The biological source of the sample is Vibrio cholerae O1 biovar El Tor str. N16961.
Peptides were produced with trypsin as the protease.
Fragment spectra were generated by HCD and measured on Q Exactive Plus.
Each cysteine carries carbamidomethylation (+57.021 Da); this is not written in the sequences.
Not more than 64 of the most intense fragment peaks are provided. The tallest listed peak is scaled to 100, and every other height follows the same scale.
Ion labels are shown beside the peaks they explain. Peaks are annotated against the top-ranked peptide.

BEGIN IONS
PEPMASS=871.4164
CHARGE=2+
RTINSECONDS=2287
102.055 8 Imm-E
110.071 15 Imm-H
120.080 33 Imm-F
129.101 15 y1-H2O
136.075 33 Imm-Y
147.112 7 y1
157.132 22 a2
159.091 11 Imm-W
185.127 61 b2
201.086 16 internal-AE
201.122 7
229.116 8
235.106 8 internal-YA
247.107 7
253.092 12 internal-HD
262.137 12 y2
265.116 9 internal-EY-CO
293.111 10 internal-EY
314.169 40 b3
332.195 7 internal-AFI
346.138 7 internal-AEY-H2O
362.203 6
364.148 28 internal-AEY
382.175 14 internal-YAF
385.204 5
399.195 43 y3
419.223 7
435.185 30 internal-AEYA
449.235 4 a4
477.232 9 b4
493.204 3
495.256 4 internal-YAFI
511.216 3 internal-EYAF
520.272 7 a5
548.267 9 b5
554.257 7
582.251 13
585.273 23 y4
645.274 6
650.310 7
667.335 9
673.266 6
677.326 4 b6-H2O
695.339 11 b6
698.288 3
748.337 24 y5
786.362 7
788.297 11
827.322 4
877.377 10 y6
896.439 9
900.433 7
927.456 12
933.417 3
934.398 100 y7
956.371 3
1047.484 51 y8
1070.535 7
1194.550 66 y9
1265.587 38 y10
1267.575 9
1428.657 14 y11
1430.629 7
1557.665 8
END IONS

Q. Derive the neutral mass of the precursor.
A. Applying (m/z − 1.00728) × 2 yields 1740.818 Da.

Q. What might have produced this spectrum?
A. IAEYAFIGEYWHDK
Reliability: firm, 99%